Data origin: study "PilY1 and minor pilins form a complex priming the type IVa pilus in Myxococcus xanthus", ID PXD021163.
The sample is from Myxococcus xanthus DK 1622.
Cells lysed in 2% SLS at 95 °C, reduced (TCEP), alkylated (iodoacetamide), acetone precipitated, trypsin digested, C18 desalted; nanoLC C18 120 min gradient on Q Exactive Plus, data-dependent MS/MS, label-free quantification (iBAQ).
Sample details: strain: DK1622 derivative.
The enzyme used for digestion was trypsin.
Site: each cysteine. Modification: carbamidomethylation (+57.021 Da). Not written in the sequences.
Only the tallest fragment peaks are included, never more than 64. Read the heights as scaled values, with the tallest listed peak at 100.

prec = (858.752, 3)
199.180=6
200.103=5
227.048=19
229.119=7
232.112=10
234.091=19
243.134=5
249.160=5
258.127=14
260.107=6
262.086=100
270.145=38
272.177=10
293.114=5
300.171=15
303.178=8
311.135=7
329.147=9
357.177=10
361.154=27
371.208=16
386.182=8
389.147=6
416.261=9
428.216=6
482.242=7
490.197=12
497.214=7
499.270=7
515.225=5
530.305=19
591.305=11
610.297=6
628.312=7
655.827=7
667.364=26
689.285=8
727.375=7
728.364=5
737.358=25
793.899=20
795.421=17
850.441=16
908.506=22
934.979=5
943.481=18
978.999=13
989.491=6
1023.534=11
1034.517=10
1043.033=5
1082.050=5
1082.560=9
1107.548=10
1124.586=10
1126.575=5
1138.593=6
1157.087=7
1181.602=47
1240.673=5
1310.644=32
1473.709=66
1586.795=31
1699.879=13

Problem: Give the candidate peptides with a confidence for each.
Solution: {"TCVEQAWLIYEGTDLQHNLQR": "99%"}

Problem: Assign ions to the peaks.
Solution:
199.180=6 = unassigned
200.103=5 = internal-QA
227.048=19 = unassigned
229.119=7 = internal-VE
232.112=10 = internal-CV-28
234.091=19 = a(2)
243.134=5 = unassigned
249.160=5 = unassigned
258.127=14 = unassigned
260.107=6 = internal-CV
262.086=100 = b(2)
270.145=38 = unassigned
272.177=10 = internal-WL-28
293.114=5 = internal-YE
300.171=15 = internal-WL
303.178=8 = y(2)
311.135=7 = internal-EQA-18
329.147=9 = internal-EQA
357.177=10 = internal-VEQ
361.154=27 = b(3)
371.208=16 = internal-AWL
386.182=8 = internal-QAW
389.147=6 = internal-CVE
416.261=9 = y(3)
428.216=6 = internal-VEQA
482.242=7 = unassigned
490.197=12 = b(4)
497.214=7 = unassigned
499.270=7 = internal-QAWL
515.225=5 = internal-EQAW
530.305=19 = y(4)
591.305=11 = y(10)^2
610.297=6 = unassigned
628.312=7 = unassigned
655.827=7 = y(11)^2
667.364=26 = y(5)
689.285=8 = unassigned
727.375=7 = unassigned
728.364=5 = unassigned
737.358=25 = y(12)^2
793.899=20 = y(13)^2
795.421=17 = y(6)
850.441=16 = y(14)^2
908.506=22 = y(7)
934.979=5 = unassigned
943.481=18 = y(15)^2
978.999=13 = y(16)^2
989.491=6 = unassigned
1023.534=11 = y(8)
1034.517=10 = y(17)-17^2
1043.033=5 = y(17)^2
1082.050=5 = unassigned
1082.560=9 = unassigned
1107.548=10 = y(18)^2
1124.586=10 = y(9)
1126.575=5 = unassigned
1138.593=6 = unassigned
1157.087=7 = y(19)^2
1181.602=47 = y(10)
1240.673=5 = unassigned
1310.644=32 = y(11)
1473.709=66 = y(12)
1586.795=31 = y(13)
1699.879=13 = y(14)

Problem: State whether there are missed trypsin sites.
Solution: None.

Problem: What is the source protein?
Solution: DofB protein (dofB, Q1D4M7), residues 77 to 97.

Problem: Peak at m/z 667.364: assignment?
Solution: The identity of the m/z 667.364 peak is y(5): the last 5 residues (HNLQR), charge 1+.

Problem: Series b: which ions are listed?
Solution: b2, b3 and b4.